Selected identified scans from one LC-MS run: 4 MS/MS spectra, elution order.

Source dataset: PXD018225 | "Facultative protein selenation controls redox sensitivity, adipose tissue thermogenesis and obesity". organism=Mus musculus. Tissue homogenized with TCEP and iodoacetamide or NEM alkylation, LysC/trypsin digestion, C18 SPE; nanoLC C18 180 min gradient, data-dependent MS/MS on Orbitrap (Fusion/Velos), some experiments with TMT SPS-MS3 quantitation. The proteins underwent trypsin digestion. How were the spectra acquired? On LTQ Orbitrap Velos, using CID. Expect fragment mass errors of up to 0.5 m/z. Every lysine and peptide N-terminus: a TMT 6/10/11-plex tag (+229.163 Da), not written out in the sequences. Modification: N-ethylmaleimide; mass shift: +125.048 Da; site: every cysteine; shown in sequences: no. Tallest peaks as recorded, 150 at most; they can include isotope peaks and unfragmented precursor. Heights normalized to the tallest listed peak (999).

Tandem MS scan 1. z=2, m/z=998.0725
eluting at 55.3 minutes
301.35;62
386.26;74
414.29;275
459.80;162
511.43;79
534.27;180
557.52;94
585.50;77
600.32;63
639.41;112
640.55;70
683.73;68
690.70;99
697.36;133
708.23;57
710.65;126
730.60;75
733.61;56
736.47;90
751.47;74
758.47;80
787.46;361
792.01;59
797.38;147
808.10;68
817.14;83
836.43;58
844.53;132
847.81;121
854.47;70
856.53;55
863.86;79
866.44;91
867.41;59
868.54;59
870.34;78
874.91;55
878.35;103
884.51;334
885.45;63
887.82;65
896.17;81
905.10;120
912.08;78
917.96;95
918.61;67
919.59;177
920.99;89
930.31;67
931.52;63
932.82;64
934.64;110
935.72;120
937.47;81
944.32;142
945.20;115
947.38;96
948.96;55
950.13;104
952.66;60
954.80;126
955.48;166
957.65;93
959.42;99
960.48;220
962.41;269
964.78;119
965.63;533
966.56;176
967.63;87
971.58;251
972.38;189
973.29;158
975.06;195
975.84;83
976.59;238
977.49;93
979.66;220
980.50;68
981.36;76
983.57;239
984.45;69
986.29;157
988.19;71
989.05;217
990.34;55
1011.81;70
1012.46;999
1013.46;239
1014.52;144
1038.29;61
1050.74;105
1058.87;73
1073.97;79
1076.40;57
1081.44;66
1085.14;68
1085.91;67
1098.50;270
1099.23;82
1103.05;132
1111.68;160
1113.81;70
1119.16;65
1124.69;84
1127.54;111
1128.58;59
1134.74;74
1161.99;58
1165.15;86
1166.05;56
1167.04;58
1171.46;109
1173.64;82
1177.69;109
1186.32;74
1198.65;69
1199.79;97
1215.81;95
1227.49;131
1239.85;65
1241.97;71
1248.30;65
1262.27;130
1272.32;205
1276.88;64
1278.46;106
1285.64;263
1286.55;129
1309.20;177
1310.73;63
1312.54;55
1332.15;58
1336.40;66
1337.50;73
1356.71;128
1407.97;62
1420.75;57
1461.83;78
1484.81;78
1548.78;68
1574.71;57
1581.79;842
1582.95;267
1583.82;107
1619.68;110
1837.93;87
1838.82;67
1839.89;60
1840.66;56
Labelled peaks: 534.27 -> y3 +SAK, 697.36 -> y4 +Y, 844.53 -> y5 +F, 1012.46 -> y7 +PA, 1111.68 -> y8 +V, 1198.65 -> y9 +S, 1285.64 -> y10 +S, 1356.71 -> y11 +A, 1484.81 -> y12 +Q, 1581.79 -> y13 +P, 414.29 -> b2 +AL, 511.43 -> b3 +P, 639.41 -> b4 +Q, 797.38 -> b6 +AS, 884.51 -> b7 +S, 983.57 -> b8 +V, 1461.83 -> b12, 1548.78 -> b13 +S, 1619.68 -> b14 +A, 866.44 -> b7-H2O, 965.63 -> b8-H2O, 386.26 -> a2, 955.48 -> a8, 989.05 -> prec-H2O++, 885.45 -> b7 M+1, 966.56 -> b8-H2O M+1, 984.45 -> b8 M+1, 1013.46 -> y7 M+1, 1286.55 -> y10 M+1, 1582.95 -> y13 M+1
Rank 1: ALPQASSVPAFYSAK
Confidence in the match: high, 99%
PTMs: only the fixed ones; Elemental formula: C87[13C]8H149N19[15N]2O25; Calculated mass: 1994.1243 Da; Matched intensity: 36%; Organism: Mus musculus; Observed mass: 1994.130 Da

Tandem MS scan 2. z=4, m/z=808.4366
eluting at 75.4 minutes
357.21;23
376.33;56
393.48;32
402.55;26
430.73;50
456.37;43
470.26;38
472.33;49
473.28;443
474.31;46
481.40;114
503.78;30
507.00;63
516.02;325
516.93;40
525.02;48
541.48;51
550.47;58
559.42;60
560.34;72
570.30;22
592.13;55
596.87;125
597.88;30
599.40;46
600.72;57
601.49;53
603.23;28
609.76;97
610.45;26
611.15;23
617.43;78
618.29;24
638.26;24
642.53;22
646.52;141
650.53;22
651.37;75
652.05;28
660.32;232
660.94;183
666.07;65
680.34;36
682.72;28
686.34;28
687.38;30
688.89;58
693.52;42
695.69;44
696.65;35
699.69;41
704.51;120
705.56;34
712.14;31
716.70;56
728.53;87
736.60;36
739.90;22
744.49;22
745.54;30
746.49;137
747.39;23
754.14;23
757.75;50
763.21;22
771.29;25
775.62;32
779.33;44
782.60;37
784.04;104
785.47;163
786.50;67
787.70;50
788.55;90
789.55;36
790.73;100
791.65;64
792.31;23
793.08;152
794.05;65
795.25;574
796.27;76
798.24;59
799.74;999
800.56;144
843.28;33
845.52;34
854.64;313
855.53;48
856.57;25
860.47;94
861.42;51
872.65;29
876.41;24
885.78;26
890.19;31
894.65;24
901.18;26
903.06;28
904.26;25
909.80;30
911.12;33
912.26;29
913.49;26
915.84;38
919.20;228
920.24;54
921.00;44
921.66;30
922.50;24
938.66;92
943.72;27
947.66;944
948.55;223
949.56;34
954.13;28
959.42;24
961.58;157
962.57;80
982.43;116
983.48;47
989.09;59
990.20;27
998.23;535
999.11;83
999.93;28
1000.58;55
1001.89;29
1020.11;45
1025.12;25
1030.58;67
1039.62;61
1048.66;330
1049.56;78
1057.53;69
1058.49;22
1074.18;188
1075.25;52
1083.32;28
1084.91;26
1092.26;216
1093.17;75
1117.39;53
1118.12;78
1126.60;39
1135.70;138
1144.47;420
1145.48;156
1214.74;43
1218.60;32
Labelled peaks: 376.33 -> y1 +K, 596.87 -> y7++, 646.52 -> y8++ +V, 854.64 -> y12++, 919.20 -> y13++ +E, 947.66 -> y14++ +G, 998.23 -> y15++ +T, 1092.26 -> y17++ +ST, 728.53 -> y17+++, 456.37 -> b2 +LI, 704.51 -> b4 +FT, 860.47 -> b6 +VG, 961.58 -> b7 +T, 481.40 -> b7++, 938.66 -> y14-H2O++, 746.49 -> y4-NH3 or y10++, 785.47 -> b5-H2O or y19-H2O+++, 1048.66 -> b8 or y16++, 1135.70 -> b9 or y18++, 705.56 -> b4 M+1, 861.42 -> b6 M+1, 962.57 -> b7 M+1
Rank 1: LIFTVGTSSTTGETDTVVWNEIHHK
Confidence in the match: high, 99%
PTMs: only the fixed ones; Elemental formula: C139[13C]8H230N34[15N]2O45; Calculated mass: 3229.7025 Da; Matched intensity: 32%; Organism: Mus musculus; Observed mass: 3229.717 Da

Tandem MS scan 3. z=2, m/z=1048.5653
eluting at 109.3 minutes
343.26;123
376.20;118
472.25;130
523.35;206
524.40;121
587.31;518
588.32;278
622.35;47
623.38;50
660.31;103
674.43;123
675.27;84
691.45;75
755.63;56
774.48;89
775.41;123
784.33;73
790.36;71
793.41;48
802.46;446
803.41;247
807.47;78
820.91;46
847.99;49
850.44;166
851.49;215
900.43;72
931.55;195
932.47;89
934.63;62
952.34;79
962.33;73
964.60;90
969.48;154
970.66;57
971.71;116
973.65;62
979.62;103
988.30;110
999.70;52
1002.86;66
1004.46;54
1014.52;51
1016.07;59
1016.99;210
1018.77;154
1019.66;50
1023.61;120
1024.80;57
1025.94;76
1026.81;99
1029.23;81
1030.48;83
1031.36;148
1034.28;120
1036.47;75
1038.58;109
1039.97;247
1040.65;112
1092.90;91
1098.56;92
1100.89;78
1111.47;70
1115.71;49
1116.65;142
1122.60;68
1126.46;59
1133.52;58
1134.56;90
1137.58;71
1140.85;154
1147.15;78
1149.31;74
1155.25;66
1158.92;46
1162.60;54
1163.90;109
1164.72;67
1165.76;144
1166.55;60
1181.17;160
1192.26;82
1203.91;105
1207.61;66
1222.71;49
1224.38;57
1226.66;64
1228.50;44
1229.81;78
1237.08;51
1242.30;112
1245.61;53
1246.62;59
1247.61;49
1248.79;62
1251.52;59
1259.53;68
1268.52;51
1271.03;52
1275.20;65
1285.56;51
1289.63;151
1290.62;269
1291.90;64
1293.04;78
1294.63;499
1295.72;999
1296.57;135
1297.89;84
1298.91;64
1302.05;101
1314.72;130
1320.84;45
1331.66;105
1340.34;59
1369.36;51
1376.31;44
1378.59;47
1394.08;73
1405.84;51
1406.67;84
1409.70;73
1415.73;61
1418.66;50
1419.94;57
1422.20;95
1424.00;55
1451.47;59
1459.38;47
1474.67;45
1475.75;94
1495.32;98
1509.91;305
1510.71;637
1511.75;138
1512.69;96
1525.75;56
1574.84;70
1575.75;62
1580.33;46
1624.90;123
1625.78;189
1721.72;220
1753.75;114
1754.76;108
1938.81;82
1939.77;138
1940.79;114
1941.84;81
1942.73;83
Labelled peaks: 376.20 -> y1 +K, 523.35 -> y2 +F, 622.35 -> y3 +V, 850.44 -> y4 +C, 1294.63 -> y8, 1509.91 -> y10 +SQ, 1624.90 -> y11 +D, 1753.75 -> y12 +E, 343.26 -> b1 +I, 472.25 -> b2 +E, 587.31 -> b3 +D, 674.43 -> b4 +S, 802.46 -> b5 +Q, 1133.52 -> b8 +PFS, 1246.62 -> b9 +L, 1474.67 -> b10 +C, 784.33 -> b5-H2O, 774.48 -> a5, 803.41 -> b5 M+1, 1247.61 -> b9 M+1, 1754.76 -> y12 M+1
Rank 1: IEDSQPFSLCVFK
Confidence in the match: high, 99%
PTMs: only the fixed ones; Elemental formula: C91[13C]8H152N18[15N]2O27S; Calculated mass: 2095.1066 Da; Matched intensity: 22%; Observed mass: 2095.116 Da

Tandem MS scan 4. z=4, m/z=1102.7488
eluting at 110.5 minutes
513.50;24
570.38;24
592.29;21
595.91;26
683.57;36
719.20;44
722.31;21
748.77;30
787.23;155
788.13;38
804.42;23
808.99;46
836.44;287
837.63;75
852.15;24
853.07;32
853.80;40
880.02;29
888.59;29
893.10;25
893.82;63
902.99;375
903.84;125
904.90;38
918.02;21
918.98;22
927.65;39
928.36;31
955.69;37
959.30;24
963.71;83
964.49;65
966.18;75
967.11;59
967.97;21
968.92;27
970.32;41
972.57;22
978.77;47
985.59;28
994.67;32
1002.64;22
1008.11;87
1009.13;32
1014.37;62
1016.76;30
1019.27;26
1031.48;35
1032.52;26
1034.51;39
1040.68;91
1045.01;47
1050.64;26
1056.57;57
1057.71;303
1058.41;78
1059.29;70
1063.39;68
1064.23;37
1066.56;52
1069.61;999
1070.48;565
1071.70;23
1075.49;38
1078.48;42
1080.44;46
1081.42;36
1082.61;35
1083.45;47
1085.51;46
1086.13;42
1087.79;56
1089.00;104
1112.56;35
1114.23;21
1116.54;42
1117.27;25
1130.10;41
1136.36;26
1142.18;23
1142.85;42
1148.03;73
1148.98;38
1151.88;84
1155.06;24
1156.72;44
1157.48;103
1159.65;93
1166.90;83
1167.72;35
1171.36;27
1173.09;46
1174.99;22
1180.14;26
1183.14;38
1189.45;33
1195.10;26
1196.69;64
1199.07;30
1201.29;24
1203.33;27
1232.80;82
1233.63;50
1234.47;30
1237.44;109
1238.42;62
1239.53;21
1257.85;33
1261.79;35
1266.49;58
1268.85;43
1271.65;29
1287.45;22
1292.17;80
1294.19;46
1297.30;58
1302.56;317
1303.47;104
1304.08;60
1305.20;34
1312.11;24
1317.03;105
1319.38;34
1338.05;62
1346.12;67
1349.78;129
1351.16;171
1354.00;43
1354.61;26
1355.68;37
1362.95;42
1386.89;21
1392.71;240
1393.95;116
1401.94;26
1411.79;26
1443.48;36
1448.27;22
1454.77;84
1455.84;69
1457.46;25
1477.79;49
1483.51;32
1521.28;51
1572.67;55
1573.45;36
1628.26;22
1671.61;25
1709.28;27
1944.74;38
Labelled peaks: 902.99 -> y16++, 1232.80 -> y22++, 513.50 -> b3 +LGL, 570.38 -> b4 +G, 683.57 -> b5 +I, 927.65 -> b7 +DE, 1157.48 -> b9 +DD, 1355.68 -> b11 +PT, 1454.77 -> b12 +V, 1008.11 -> b18++, 1057.71 -> b19++ +V, 1237.44 -> b22++ +TEE, 1302.56 -> b23++ +M, 1351.16 -> b24++ +P, 1455.84 -> b12 M+1
Rank 1: LGLGIDEDDPTVDDTSAAVTEEMPPLEGDDDTSRMEEVD
Confidence in the match: fairly high, 90%
PTMs: only the fixed ones; Elemental formula: C178[13C]4H288N43[15N]O78S2; Calculated mass: 4406.9468 Da; Matched intensity: 19%; Organism: Mus musculus; Observed mass: 4406.966 Da